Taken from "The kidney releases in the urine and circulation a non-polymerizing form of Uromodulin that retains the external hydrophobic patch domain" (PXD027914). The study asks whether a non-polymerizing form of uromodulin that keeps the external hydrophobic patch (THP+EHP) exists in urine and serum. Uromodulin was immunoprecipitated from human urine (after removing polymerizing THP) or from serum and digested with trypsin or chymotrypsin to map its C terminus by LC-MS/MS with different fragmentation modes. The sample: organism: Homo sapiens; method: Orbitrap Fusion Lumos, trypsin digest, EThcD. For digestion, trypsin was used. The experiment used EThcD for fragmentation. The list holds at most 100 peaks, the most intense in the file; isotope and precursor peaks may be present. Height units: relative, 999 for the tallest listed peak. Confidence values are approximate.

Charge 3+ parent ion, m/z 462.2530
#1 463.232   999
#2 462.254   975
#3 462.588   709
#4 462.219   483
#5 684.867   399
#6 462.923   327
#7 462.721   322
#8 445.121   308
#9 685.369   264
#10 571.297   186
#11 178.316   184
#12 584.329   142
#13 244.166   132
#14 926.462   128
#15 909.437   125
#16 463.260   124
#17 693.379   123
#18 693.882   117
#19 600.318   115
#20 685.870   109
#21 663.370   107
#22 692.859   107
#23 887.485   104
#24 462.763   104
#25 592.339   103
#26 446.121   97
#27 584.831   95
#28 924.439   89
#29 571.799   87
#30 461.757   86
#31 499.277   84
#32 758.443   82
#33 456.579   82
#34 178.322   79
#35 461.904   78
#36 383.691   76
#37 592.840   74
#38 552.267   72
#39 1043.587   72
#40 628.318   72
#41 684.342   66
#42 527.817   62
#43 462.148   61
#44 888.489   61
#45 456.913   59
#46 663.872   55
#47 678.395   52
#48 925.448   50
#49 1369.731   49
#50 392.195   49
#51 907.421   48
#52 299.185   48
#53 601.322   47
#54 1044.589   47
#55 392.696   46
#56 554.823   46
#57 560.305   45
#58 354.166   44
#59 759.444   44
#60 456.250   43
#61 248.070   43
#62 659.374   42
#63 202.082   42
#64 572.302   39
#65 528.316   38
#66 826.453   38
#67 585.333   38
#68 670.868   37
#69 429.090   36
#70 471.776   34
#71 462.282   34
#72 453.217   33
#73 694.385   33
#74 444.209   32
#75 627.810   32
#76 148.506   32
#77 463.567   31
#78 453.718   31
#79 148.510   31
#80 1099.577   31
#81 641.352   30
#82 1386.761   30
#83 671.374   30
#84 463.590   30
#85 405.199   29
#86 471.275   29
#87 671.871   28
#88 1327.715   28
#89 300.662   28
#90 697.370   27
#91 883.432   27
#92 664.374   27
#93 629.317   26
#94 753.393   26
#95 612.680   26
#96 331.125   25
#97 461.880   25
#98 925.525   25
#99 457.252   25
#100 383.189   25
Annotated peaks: 202.082 -> b2 | 244.166 -> y2 | 331.125 -> b3 | 444.209 -> b4 | 456.250 -> parent-H2O+++ | 456.579 -> parent-NH3+++ | 456.913 -> parent-NH3+++ isotope | 462.254 -> parent+++ | 462.588 -> parent+++ isotope | 462.923 -> parent+++ 2nd isotope | 463.260 -> parent+++ 3rd isotope | 471.275 -> y8++ | 471.776 -> y8++ isotope | 499.277 -> z4 | 527.817 -> y9++ | 528.316 -> y9++ isotope | 560.305 -> c5 | 571.297 -> b10++ | 571.799 -> b10++ isotope | 572.302 -> b10++ 2nd isotope | 584.329 -> z10++ | 584.831 -> z10++ isotope | 585.333 -> z10++ 2nd isotope | 592.339 -> y10++ | 592.840 -> y10++ isotope | 628.318 -> z5 | 629.317 -> z5 isotope | 641.352 -> z11++ | 659.374 -> c6 | 758.443 -> c7 | 759.444 -> c7 isotope | 826.453 -> z7 | 887.485 -> c8 | 888.489 -> c8 isotope | 925.525 -> z8 | 1043.587 -> c9 | 1044.589 -> c9 isotope
Call: SNEIVVVERDPK 99%
PTMs: none | Molecular formula: C59H101N17O21 | Calculated mass: 1383.7358 Da | Intensity explained: 41% | Neutral mass: 1383.737 Da | Order taken from the database: P11-K12